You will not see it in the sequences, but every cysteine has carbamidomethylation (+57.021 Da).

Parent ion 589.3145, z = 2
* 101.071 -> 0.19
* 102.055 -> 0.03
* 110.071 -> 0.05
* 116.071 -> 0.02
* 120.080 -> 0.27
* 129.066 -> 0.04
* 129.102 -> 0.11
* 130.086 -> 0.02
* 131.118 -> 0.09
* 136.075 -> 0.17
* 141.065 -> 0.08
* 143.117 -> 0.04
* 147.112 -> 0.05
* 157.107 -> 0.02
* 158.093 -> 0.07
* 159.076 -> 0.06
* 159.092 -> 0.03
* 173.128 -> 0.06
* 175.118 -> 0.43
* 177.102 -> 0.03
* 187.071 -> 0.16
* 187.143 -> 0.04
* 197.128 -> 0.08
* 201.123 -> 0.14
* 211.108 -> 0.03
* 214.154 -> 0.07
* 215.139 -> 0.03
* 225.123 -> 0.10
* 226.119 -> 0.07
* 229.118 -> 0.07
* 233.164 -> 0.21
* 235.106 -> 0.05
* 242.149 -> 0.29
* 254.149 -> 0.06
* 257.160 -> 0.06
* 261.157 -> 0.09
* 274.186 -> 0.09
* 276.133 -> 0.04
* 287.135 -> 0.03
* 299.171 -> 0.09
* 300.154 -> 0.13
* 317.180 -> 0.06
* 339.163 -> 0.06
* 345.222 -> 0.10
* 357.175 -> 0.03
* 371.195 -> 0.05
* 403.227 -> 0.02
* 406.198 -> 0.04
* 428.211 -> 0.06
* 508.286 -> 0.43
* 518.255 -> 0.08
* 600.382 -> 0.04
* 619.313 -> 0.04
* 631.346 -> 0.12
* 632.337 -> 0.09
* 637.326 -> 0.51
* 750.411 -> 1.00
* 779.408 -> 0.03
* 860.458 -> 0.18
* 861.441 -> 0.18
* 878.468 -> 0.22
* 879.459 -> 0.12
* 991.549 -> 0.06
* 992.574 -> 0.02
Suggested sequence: ADLQLEYAVR [confident, 99%]
Molecular formula: C52H84N14O17
Precursor mass error: +0.5 ppm
Share of listed intensity explained: 66%
Bond coverage: 8 of 9
Residues whose order the peaks leave open: A1-D2
Matched peaks: 175.118: y1, 274.186: y2, 345.222: y3, 508.286: y4, 637.326: y5, 750.411: y6, 878.468: y7, 991.549: y8, 187.071: b2, 300.154: b3, 428.211: b4, 157.107: y1-H2O, 158.093: y1-NH3, 257.160: y2-NH3, 619.313: y5-H2O, 860.458: y7-H2O, 861.441: y7-NH3, 159.076: a2, 201.123: int(DL-CO), 214.154: int(LQ-CO), 229.118: int(DL), 235.106: int(YA), 242.149: int(LQ), 357.175: int(DLQ), 406.198: int(LEY), 101.071: Q immonium, 102.055: E immonium, 136.075: Y immonium

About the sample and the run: The proteins had been digested by trypsin. Analysis was carried out on Q Exactive. The software merged each recognised isotope cluster into one peak at charge 1.